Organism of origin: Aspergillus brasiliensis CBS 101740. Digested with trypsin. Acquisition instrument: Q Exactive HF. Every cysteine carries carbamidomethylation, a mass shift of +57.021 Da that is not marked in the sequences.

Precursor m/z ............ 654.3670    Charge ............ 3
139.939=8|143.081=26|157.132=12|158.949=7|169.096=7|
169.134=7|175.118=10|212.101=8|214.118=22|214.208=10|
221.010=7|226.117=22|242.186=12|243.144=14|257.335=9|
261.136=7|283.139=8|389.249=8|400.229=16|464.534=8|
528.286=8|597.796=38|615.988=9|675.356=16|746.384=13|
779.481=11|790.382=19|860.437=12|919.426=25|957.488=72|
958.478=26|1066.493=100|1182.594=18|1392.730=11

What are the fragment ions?
y1 175.118; y3 400.229; y4 528.286; y5 675.356; y6 746.384; y7 860.437; y8 957.488; y10 1182.594; y12 1392.730; b2 143.081; b3 214.118; b8 779.481; internal PNA 283.139

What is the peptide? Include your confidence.
AAAINKPLPQPNAFQPQR
Probability correct: 90%

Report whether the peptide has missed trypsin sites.
There are none.